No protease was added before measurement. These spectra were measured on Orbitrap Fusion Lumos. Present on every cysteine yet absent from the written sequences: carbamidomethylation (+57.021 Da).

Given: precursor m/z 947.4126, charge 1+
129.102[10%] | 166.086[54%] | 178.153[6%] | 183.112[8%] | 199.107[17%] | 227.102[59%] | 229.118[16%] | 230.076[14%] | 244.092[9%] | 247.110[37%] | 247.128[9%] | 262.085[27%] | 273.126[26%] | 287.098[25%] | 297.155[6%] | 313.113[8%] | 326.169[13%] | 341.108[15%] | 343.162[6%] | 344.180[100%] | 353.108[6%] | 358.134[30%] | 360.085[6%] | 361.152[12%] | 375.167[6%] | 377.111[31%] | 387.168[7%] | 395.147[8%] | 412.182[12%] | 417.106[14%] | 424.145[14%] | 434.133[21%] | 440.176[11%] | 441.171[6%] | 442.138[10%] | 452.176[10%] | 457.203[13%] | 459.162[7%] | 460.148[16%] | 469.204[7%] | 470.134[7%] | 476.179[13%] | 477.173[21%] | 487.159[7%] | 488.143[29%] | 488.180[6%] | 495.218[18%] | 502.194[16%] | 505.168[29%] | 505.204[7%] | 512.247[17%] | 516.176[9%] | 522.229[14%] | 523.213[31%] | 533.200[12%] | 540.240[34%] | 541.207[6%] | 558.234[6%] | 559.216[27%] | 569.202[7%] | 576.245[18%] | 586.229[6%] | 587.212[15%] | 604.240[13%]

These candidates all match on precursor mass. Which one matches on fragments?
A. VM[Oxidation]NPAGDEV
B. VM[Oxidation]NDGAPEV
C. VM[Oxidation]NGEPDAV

Pick B, VM[Oxidation]NDGAPEV. Matched b and y ion counts: 3 for A, 7 for B and 2 for C.

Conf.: 99%
Identified fragments: 183.112: b2-CH4SO, 229.118: y2-H2O, 244.092: DGA internal, 247.110: b2, 247.128: y2, 287.098: NDG internal, 297.155: b3-CH4SO, 326.169: y3-H2O, 344.180: y3, 358.134: NDGA internal, 361.152: b3, 377.111: M[Oxidation]ND internal, 412.182: b4-CH4SO, 434.133: M[Oxidation]NDG internal, 469.204: b5-CH4SO, 476.179: b4, 505.204: a5, 516.176: b5-NH3, 533.200: b5, 540.240: b6-CH4SO, 576.245: a6, 586.229: b6-H2O, 587.212: b6-NH3, 604.240: b6